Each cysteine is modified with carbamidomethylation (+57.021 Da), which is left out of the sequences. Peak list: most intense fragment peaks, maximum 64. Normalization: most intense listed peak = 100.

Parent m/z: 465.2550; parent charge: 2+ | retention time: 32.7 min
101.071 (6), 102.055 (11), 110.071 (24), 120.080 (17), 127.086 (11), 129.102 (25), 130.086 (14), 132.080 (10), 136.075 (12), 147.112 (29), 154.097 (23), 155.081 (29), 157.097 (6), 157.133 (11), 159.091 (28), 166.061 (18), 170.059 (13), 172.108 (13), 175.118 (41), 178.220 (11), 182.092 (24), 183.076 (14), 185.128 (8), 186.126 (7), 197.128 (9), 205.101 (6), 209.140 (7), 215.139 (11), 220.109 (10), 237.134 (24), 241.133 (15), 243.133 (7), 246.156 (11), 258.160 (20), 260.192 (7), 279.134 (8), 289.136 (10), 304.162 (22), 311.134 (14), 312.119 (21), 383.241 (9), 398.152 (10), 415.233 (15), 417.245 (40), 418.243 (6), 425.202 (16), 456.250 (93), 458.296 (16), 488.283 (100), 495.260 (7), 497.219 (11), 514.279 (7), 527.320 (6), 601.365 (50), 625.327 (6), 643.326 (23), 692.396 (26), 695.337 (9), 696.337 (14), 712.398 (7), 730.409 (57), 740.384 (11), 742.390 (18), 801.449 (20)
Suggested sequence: QAELAIER (0.99)
Monoisotopic mass: 928.4978 Da
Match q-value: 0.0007
From protein: Phosphatidylinositol 4-kinase type 2-alpha (PI4K2A, Q9BTU6)
Residues: 116-123
Organism: Homo sapiens
Observed mass: 928.495 Da
Fragment annotation:
101.071: a1
102.055: imm(E)
157.133: int. LA-28
172.108: a2
175.118: y1
182.092: b2-18
183.076: b2-17
185.128: int. LA
215.139: int. EL-28
243.133: int. EL
304.162: y2
311.134: b3-18
312.119: b3-17
417.245: y3
425.202: b4-17
456.250: precursor-18^2
488.283: y4
495.260: b5-18
601.365: y5
712.398: y6-18
730.409: y6
801.449: y7

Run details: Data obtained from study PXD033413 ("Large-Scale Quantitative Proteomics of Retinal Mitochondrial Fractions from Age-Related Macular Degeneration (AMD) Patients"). Source species: Homo sapiens. The sample: material: retinal pigment epithelium, organelle-enriched fraction; clinical group: no AMD (Minnesota Grading System stage 1). Peptides were generated by digestion with trypsin. Acquired on Orbitrap Fusion Lumos.